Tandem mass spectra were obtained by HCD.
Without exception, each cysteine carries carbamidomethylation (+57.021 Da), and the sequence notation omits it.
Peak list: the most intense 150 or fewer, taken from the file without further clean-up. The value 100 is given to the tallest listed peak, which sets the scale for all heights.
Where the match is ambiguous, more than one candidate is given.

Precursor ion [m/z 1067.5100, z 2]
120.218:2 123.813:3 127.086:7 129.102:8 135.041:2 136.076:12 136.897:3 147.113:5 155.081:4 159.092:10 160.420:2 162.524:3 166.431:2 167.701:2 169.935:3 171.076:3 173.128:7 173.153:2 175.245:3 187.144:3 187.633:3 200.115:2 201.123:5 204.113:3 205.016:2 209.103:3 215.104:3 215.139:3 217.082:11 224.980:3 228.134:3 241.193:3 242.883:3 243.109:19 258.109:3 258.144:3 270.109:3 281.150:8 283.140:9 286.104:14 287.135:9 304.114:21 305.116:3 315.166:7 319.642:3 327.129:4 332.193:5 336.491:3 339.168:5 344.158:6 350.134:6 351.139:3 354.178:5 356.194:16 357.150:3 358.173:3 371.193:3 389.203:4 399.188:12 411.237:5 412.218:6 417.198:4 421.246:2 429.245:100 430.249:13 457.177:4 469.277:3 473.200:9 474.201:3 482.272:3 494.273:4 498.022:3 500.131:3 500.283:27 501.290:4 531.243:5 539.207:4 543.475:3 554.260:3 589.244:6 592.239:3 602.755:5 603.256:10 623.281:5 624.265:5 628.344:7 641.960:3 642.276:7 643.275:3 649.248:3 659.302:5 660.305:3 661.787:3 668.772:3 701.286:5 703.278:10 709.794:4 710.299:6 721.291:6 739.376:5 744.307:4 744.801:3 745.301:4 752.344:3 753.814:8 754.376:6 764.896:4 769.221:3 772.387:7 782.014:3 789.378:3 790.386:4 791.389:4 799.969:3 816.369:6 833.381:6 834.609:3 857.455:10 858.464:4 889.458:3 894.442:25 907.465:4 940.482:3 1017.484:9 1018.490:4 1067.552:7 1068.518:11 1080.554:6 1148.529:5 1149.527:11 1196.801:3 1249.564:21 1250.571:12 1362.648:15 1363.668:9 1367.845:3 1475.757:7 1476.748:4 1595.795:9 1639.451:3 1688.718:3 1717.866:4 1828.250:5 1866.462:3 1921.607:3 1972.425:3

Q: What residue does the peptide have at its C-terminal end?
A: Lysine, written K.

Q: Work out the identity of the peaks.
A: 147.11: y1 +K | 332.19: y3 +GQ | 429.25: y4 +P | 500.28: y5 +A | 628.34: y6 +Q | 857.46: y8 +TQ | 1017.48: y9 +C | 1148.53: y10 +M | 1249.56: y11 +T | 1362.65: y12 +I | 1475.76: y13 +L | 1717.87: y15 +NQ | 217.08: b2 +TD | 304.11: b3 +S | 417.20: b4 +I | 531.24: b5 +N | 659.30: b6 +Q | 772.39: b7 +L | 129.10: y1-H2O | 258.14: y2-NH3 | 315.17: y3-NH3 | 411.24: y4-H2O | 412.22: y4-NH3 | 739.38: y7-NH3 | 907.47: y16-NH3++ | 286.10: b3-H2O | 399.19: b4-H2O | 642.28: b6-NH3 | 754.38: b7-H2O | 389.20: a4 | 127.09: int PG-CO | 155.08: int PG | 173.13: int SI-CO | 187.14: int IT-CO | 201.12: int SI | 215.14: int IT | 228.13: int IN | 243.11: int NQ | 283.14: int PGQ | 354.18: int QAPG | 356.19: int INQ | 358.17: int TQQ | 469.28: int INQL | 305.12: b3 isotope | 430.25: y4 isotope | 501.29: y5 isotope | 643.28: b6-NH3 isotope | 660.31: b6 isotope | 858.46: y8 isotope | 1018.49: y9 isotope | 1250.57: y11 isotope | 1476.75: y13 isotope

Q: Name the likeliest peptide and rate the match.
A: TDSINQLITMCTQQAPGQK
Posterior probability: 90%

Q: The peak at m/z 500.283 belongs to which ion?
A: The peak at m/z 500.283 comes from y5, that is, the last 5 residues (APGQK), charge 1+.

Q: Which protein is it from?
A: Talin-1 (TLN1, Q9Y490), residues 1343 to 1361.

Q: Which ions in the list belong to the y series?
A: y1, y3, y4, y5, y6, y8, y9, y10, y11, y12, y13 and y15.

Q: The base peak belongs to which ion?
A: m/z: 429.245 | Ion: y4 | Description: the last 4 residues (PGQK), charge 1+